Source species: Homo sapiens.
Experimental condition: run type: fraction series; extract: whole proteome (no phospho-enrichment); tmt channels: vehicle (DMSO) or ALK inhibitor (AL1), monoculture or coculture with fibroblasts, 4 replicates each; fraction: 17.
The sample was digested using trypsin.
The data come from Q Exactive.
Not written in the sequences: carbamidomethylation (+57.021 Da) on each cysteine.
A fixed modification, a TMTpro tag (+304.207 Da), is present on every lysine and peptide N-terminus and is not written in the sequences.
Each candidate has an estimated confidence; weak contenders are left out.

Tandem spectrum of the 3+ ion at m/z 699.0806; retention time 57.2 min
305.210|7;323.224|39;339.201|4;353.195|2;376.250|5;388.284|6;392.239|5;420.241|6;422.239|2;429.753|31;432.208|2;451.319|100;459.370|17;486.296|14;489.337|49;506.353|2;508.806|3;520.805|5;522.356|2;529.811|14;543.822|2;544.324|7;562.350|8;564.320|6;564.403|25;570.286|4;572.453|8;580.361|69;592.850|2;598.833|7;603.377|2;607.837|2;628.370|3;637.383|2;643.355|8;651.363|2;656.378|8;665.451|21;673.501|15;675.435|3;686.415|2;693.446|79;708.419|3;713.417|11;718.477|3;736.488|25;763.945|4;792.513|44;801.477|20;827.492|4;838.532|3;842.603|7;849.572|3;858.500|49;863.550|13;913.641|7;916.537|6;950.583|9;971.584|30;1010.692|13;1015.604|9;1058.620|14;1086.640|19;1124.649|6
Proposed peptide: ALPSQGLSSSAVLEK, very strong, 99%
Molecular formula: C80[13C]14H161N19[15N]4O29
Precursor mass error: +0.9 ppm
Intensity explained: 56%
Bonds covered: 12 of 14
Source protein: Sphingosine-1-phosphate lyase 1 (SGPL1, O95470)
Protein's organism: Homo sapiens
Order not shown by the fragments: P3-Q5
Annotated peaks: 376.25 = b1, 451.32 = y1, 489.34 = b2, 562.35 = y2-H2O, 570.29 = int PSQGLS, 580.36 = y2, 675.44 = y3-H2O, 693.45 = y3, 792.51 = y4, 801.48 = b5, 858.50 = b6, 863.55 = y5, 950.58 = y6, 971.58 = b7, 1058.62 = b8, 1124.65 = y8